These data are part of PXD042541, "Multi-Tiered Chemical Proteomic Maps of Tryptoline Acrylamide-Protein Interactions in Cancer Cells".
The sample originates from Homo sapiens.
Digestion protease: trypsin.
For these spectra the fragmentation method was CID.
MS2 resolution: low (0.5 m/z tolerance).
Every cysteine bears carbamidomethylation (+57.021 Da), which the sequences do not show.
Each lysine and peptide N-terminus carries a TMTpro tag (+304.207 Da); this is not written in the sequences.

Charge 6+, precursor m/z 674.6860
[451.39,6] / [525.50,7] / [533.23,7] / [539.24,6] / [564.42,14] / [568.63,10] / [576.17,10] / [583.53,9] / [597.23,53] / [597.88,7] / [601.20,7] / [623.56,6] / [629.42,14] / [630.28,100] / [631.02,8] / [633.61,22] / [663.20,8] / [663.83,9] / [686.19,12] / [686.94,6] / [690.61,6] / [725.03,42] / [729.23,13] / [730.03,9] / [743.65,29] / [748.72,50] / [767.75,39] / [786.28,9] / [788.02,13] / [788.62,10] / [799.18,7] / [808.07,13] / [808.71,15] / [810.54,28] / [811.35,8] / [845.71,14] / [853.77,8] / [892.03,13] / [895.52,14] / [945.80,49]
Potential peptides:
  SKDILVDLGHLEGADAGEEDLEQQFHYHLR [probable]
Chemical formula: C166[13C]14H278N44[15N]4O57
Theoretical neutral mass: 4042.0682 Da
Error: +1.0 ppm
Explained intensity: 30%
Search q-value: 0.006
Organism: Homo sapiens
Measured neutral mass: 4042.072 Da
Stretches of unproven order: S1-L5, V6-D7, L8-G13, A16-G17, D20-L21, E22-R30
Peak assignments:
[451.39,6] = unassigned / [525.50,7] = unassigned / [533.23,7] = unassigned / [539.24,6] = unassigned / [564.42,14] = unassigned / [568.63,10] = unassigned / [576.17,10] = unassigned / [583.53,9] = b5(2+) / [597.23,53] = unassigned / [597.88,7] = unassigned / [601.20,7] = unassigned / [623.56,6] = unassigned / [629.42,14] = y9(2+) / [630.28,100] = unassigned / [631.02,8] = unassigned / [633.61,22] = unassigned / [663.20,8] = y16(3+) / [663.83,9] = unassigned / [686.19,12] = unassigned / [686.94,6] = y17(3+) / [690.61,6] = b7(2+) / [725.03,42] = b15(3+) / [729.23,13] = unassigned / [730.03,9] = unassigned / [743.65,29] = y11(2+) / [748.72,50] = b16(3+) or y19(3+) / [767.75,39] = b17(3+) / [786.28,9] = unassigned / [788.02,13] = unassigned / [788.62,10] = unassigned / [799.18,7] = unassigned / [808.07,13] = y12(2+) / [808.71,15] = unassigned / [810.54,28] = unassigned / [811.35,8] = unassigned / [845.71,14] = unassigned / [853.77,8] = unassigned / [892.03,13] = unassigned / [895.52,14] = unassigned / [945.80,49] = unassigned